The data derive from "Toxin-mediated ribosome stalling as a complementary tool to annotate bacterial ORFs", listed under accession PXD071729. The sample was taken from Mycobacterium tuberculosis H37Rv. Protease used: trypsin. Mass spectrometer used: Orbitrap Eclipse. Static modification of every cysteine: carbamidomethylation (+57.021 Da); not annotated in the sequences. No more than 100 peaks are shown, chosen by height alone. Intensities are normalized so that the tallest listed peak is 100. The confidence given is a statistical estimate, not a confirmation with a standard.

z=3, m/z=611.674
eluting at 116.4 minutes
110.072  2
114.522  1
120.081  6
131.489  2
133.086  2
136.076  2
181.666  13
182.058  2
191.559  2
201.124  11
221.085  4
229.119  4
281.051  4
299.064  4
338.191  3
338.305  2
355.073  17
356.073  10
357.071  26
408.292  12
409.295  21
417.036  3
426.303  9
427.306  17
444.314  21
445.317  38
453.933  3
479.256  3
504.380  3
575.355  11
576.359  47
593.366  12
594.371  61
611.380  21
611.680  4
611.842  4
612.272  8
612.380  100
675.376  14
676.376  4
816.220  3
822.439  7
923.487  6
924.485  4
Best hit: DLLADIGLVTFPVTSGSK (60%)
Precursor neutral mass: 1832.000 Da
Marked peaks: 120.081 (imm F); 201.124 (a2); 229.119 (b2); 338.191 (y7^2+); 479.256 (y5); 675.376 (y7); 676.376 (y7 isotope); 822.439 (y8); 923.487 (y9); 924.485 (y9 isotope)